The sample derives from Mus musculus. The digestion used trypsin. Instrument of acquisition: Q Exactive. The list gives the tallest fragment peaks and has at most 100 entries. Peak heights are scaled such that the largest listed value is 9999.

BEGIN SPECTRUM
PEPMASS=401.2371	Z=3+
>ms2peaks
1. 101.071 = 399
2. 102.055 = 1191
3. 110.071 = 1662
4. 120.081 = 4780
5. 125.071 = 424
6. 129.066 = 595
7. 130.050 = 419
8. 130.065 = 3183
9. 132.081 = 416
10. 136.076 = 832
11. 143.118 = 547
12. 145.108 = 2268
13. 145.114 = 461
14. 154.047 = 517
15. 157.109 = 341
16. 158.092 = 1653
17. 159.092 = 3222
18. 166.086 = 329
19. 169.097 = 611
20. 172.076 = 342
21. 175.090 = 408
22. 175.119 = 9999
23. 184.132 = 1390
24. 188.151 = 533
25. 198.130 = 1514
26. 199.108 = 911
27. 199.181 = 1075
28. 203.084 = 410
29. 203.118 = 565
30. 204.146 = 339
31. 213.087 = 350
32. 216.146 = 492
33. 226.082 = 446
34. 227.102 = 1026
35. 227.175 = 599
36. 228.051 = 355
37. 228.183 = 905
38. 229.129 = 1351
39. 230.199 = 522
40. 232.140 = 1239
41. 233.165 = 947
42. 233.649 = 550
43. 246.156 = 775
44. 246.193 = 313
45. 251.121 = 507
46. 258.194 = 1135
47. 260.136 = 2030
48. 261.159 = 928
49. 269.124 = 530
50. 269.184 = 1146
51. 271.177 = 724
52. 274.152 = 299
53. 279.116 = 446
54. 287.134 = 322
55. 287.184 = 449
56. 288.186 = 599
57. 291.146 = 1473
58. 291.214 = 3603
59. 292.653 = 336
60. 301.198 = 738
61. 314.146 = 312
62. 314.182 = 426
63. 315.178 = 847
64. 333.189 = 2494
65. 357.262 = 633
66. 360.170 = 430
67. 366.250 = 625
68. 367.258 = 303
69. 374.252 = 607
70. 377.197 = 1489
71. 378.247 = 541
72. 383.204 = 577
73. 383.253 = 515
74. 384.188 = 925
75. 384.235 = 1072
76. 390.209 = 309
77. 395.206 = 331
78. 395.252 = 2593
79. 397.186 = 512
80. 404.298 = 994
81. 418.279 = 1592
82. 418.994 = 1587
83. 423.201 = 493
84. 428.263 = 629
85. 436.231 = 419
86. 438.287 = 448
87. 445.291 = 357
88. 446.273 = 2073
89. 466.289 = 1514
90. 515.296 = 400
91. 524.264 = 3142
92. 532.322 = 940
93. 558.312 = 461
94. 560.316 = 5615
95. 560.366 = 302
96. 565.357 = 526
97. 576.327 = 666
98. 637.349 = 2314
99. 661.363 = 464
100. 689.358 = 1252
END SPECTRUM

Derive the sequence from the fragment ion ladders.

Taking the precursor at m/z 401.2371 with its charge of 3+, we get a neutral mass of 1200.689 Da.

y series, read from the C-terminus, beginning at water plus a proton (19.018):
y1 175.119: +156.101 = R
y2 246.156: +71.037 = A
y3 377.197: +131.041 = M
y4 524.264: +147.067 = F
y5 637.349: +113.085 = L/I
Mass difference, last y ion to MH+: 564.35 = a gap (residues unknown)

Reading the b ions from the N-terminus, with a proton (1.007) as the start:
b1 258.194: +257.187 = L/I with the terminal +144.10
b2 395.252: +137.058 = H
b3 466.289: +71.037 = A
b4 565.357: +99.068 = V

The spectrum matches (itraq4)-LHAVLFMAR, whose calculated mass is 1200.692 Da. Caveat: nothing in these steps tells L from I.

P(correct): 0.99
Peak assignments:
mz,ion
175.119,y1
246.156,y2
377.197,y3
524.264,y4
637.349,y5
258.194,b1
395.252,b2
198.130,b2^2
466.289,b3
233.649,b3^2
565.357,b4
157.109,y1-H2O
158.092,y1-NH3
229.129,y2-NH3
360.170,y3-NH3
230.199,a1
367.258,a2
110.071,Imm-H
120.081,Imm-F
145.108,tag ion